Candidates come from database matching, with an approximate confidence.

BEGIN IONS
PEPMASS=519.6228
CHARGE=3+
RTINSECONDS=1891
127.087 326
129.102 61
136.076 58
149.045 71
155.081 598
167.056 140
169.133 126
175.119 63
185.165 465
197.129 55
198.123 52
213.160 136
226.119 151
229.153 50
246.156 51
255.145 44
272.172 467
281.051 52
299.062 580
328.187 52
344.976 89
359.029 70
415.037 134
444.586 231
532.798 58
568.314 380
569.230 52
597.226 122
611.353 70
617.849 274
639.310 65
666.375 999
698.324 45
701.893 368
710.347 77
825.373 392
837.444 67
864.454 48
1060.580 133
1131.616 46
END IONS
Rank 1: GPAPVAARPEPLEPR
Match confidence: confident
Chemical formula: C69H113N21O20
Theoretical neutral mass: 1555.8471 Da
Intensity explained: 59%
Bond coverage: 9 of 14
Neutral mass: 1555.847 Da
Fragment assignments:
mz,ion
666.375,y12^2
155.081,b2
272.172,y2
568.314,y10^2
701.893,y13^2
127.087,a2
617.849,y11^2
444.586,y12^3
226.119,b3
169.133,internal-PV-28
611.353,y5
837.444,y7
175.119,y1
532.798,y9^2
197.129,internal-PV
198.123,a3
255.145,y2-17

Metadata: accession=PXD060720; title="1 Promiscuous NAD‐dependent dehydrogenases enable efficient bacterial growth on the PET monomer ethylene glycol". Sample organism: Paracoccus denitrificans SD1. Sample conditions: material: cells. Protein cleavage by trypsin. Spectra were acquired by HCD fragmentation; the instrument was Orbitrap Exploris 480.